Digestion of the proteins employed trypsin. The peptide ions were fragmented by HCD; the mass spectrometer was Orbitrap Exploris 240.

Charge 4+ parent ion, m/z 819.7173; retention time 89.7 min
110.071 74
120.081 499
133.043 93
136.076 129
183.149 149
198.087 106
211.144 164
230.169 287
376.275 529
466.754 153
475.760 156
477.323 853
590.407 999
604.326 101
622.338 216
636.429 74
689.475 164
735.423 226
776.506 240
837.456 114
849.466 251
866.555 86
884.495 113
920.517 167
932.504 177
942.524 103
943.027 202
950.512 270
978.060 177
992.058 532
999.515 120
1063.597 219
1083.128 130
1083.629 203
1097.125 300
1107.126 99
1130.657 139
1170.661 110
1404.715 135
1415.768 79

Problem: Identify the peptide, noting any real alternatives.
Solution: [TMT6plex]-AFSSLNTLPEDLRPIVPLFC[Carbamidomethyl]SVLTK[TMT6plex], 0.99

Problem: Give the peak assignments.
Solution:
ion	m/z
y1 +K[TMT6plex]	376.275
y2 +T	477.323
y3 +L	590.407
y4 +V	689.475
y5 +S	776.506
y17^2	1107.126
b4	622.338
b5 +L	735.423
b6 +N	849.466
b7 +T	950.512
b8 +L	1063.597
b11 +PED	1404.715
b13^2 +LR	837.456
b15^2 +PI	942.524
b16^2 +V	992.058
b18^2 +PL	1097.125
b19^2 +F	1170.661
b4-H2O	604.326
b7-H2O	932.504
internal-LP-CO	183.149
internal-LP	211.144
Imm-F	120.081
Imm-C(cam)	133.043
tag ion	230.169
b15^2 iso1	943.027

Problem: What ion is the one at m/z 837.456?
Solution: m/z 837.456 = b13^2; the first 13 residues (AFSSLNTLPEDLR), charge 2+.